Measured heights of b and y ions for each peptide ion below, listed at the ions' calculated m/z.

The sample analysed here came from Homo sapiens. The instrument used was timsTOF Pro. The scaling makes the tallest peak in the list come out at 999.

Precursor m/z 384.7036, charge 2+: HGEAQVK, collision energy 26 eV
374.240,999 y3 / 395.167,593 b4 / 523.226,593 b5 / 324.130,372 b3 / 631.341,360 y6
445.277,314 y4

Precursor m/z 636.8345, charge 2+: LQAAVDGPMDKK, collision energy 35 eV
675.349,999 y6 / 960.482,850 y9 / 1031.519,681 y10 / 889.445,523 y8 / 275.208,467 y2
313.187,318 b3 / 242.150,252 b2 / 384.224,224 b4 / 483.293,224 b5 / 390.235,215 y3
790.376,215 y7 / 618.328,196 y5

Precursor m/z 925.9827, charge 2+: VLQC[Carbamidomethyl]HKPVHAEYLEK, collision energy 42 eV
766.403,999 b6 / 341.218,479 b3 / 552.303,473 y4 / 389.239,426 y3 / 962.524,307 b8
863.456,301 b7 / 638.308,266 b5 / 1099.583,266 b9 / 889.441,254 y7 / 276.155,242 y2
501.249,236 b4 / 752.383,225 y6 / 681.345,201 y5 / 1350.716,171 y11 / 1170.620,142 b10
988.510,136 y8 / 1213.658,136 y10 / 1299.663,65 b11 / 1085.563,59 y9

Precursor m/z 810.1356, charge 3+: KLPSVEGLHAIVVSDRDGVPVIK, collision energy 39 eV
456.318,999 y4 / 481.277,939 b9++ / 802.960,880 y15++ / 242.186,702 b2 / 888.012,653 y17++
1085.595,623 y10 / 426.271,613 b4 / 622.872,603 b12++ / 824.488,583 b8 / 1002.068,564 y19++
573.338,534 b11++ / 612.408,514 y6 / 1085.105,504 b21++ / 654.382,475 b6 / 1045.584,475 y20++
1094.110,465 y21++ / 1184.663,465 y11 / 339.239,425 b3 / 952.534,425 y18++ / 1150.652,415 y22++
859.502,396 y16++ / 1604.912,396 y15 / 525.340,356 b5 / 1283.732,336 y12 / 260.197,297 y2
1141.647,267 b22++ / 987.044,257 b19++ / 961.547,237 b9 / 442.272,198 y8++ / 1396.816,139 y13
543.301,99 y10++

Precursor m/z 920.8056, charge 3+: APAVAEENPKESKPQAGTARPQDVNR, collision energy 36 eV
410.240,999 b5 / 705.366,960 y13++ / 1211.607,714 y22++ / 941.498,649 y17++ / 388.230,584 y3
782.368,428 b8 / 1176.089,285 y21++ / 728.369,169 y6

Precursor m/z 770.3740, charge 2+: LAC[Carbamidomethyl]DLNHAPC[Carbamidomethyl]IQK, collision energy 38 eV
645.339,999 y5 / 716.376,605 y6 / 388.255,351 y3 / 548.286,330 y4 / 895.409,300 b8
460.186,288 b4 / 824.372,275 b7 / 1152.492,241 b10 / 275.171,237 y2 / 853.435,233 y7
1195.589,203 y10 / 992.462,182 b9 / 1355.620,148 y11 / 967.478,140 y8 / 345.159,114 b3
687.313,114 b6 / 573.270,55 b5 / 1080.562,51 y9 / 1265.577,47 b11

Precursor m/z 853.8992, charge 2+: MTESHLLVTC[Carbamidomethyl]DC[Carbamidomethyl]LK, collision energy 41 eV
699.313,999 b6 / 812.397,638 b7 / 1287.571,530 b11 / 1008.485,433 y8 / 796.333,421 y6
1121.569,409 y9 / 586.229,313 b5 / 895.401,156 y7 / 911.466,132 b8

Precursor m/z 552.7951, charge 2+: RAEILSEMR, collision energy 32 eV
306.159,999 y2 / 799.431,965 b7 / 470.272,802 b4 / 877.445,606 y7 / 522.234,572 y4
635.318,563 y5 / 357.188,495 b3 / 948.482,478 y8 / 435.202,341 y3 / 583.356,316 b5
930.471,239 b8 / 748.402,205 y6 / 670.388,196 b6